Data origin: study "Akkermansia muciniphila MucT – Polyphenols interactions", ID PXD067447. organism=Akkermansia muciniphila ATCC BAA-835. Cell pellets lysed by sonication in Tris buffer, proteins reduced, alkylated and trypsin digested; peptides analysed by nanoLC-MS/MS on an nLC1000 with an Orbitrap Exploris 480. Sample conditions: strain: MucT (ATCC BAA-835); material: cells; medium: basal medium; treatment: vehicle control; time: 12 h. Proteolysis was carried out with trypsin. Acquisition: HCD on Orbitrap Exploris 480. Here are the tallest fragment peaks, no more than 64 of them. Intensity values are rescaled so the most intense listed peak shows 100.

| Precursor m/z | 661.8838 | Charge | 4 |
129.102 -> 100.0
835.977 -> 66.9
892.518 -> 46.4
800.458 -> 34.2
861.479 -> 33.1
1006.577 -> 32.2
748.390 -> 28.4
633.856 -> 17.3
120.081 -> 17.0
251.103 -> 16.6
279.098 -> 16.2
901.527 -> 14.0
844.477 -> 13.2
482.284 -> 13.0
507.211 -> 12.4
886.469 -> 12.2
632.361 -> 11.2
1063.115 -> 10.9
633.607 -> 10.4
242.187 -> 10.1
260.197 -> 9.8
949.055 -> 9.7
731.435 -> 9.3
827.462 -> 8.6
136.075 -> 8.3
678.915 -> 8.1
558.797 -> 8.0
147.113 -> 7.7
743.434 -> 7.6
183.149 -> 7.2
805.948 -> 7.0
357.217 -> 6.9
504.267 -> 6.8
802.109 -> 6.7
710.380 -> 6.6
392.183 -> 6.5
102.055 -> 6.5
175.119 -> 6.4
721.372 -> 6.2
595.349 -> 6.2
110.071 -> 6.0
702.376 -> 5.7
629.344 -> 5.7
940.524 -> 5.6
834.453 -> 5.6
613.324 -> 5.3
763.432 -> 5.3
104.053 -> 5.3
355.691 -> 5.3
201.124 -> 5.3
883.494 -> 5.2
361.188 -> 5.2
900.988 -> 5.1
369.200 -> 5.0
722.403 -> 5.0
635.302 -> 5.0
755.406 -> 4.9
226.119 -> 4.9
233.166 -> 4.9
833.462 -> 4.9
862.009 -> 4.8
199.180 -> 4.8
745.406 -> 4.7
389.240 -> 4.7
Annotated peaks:
129.102 y_1-H2O
835.977 y_15++
892.518 y_16++
800.458 y_14++
861.479 b_7
1006.577 y_18++
748.390 b_6
633.856 y_22++++ iso1
251.103 DY-CO internal
279.098 DY internal
901.527 y_8
844.477 y_22+++
507.211 DYLD internal
632.361 y_5
1063.115 y_19++
633.607 y_22++++
242.187 b_2
260.197 y_2
949.055 y_17++
731.435 y_6
827.462 y_15-NH3++
136.075 imm Y
678.915 y_12++
147.113 y_1
743.434 y_13++
357.217 b_3
504.267 y_4
392.183 DYL internal
102.055 imm E
595.349 y_16+++
763.432 y_20+++
900.988 b_16++
833.462 b_22+++
389.240 y_3
Proposed sequence: IKDYLDILANESRVLGIVKDELK
ID confidence: 90%
Modifications: none | Chemical formula: C119H202N30O37 | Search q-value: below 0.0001 | Organism: Akkermansia muciniphila